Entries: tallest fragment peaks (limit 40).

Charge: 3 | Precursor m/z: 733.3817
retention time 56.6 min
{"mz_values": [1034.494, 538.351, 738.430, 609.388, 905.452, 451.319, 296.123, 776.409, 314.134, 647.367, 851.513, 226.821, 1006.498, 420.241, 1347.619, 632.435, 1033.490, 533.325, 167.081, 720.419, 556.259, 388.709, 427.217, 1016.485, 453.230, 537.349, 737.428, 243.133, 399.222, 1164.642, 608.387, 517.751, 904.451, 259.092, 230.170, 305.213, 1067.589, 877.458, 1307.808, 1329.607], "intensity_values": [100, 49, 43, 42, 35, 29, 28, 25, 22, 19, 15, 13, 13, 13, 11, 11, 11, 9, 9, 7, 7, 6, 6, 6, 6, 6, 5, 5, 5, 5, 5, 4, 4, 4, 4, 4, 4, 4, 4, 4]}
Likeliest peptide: [+304.2071]-DLNEEEPSEIEASK[+304.2071]
Estimated probability: 99%
Theoretical neutral mass: 2197.1247 Da
Mass error: -0.7 ppm
Share of listed intensity explained: 85%
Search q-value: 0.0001
Order not fixed by the main ion series: S8-E9
Fragment assignments: 451.319 (y1 +K[+304.2071]), 538.351 (y2 +S), 609.388 (y3 +A), 738.430 (y4 +E), 851.513 (y5 +I), 1067.589 (y7 +SE), 1164.642 (y8 +P), 420.241 (b1 +[+304.2071]-D), 533.325 (b2 +L), 647.367 (b3 +N), 776.409 (b4 +E), 905.452 (b5 +E), 1034.494 (b6 +E), 1347.619 (b9 +PSE), 720.419 (y4-H2O), 1016.485 (b6-H2O), 1329.607 (b9-H2O), 877.458 (a5), 1006.498 (a6), 243.133 (EI internal), 259.092 (EE internal), 296.123 (EPS-H2O internal), 314.134 (EPS internal), 427.217 (PSEI internal), 556.259 (PSEIE internal), 305.213 (tag ion)

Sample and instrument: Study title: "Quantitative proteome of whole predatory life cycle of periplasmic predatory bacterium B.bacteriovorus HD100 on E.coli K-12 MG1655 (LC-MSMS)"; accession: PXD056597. Taxon: Bdellovibrio bacteriovorus HD100. The study measures the proteome of the predatory bacterium Bdellovibrio bacteriovorus HD100 across its whole predatory life cycle on Escherichia coli K-12 MG1655 prey, sampling from 15 min to 7 h after mixing, plus attack-phase predator and prey-only controls. Each biological replicate (five in total) was TMTpro 18-plex labelled with a pooled reference, then fractionated at high pH before LC-MS/MS. Experimental condition: strain: HD100 and K-12 MG1655; material: cell pellet; genotype: wild type; medium: Ca/HEPES buffer. Proteolysis was carried out with trypsin. Acquisition instrument: Orbitrap Fusion Lumos.